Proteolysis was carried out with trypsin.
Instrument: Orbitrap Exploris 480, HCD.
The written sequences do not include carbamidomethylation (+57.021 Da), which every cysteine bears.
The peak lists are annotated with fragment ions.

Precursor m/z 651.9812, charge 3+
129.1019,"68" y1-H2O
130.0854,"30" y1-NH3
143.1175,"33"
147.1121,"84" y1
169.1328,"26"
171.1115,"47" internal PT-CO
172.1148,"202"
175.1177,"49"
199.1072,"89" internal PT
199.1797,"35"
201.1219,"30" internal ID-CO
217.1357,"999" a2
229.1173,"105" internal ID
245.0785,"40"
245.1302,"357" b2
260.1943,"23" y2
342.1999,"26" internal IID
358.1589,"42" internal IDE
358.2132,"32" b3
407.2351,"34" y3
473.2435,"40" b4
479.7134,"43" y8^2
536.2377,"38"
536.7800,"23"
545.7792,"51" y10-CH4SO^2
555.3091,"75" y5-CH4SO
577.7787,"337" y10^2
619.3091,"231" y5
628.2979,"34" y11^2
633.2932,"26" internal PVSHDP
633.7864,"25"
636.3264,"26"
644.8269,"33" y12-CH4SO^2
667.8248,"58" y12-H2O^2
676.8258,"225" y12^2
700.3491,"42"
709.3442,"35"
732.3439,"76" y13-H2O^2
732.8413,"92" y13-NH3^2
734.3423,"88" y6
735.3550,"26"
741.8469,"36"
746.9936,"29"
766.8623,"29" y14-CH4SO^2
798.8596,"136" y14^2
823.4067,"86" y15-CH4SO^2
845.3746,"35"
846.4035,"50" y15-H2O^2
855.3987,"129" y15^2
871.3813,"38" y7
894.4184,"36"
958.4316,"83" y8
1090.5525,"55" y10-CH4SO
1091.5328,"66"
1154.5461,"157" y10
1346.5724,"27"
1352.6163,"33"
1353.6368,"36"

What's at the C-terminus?
Lysine, i.e. K.

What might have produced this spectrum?
MIIDEPTPVSHDPDM[+15.9949]IK (99%)

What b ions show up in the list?
b2, b3 and b4.

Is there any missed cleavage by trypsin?
No, none.

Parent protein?
Helicase ATP-binding domain-containing protein (drh-3, Q93413), residues 70 to 86.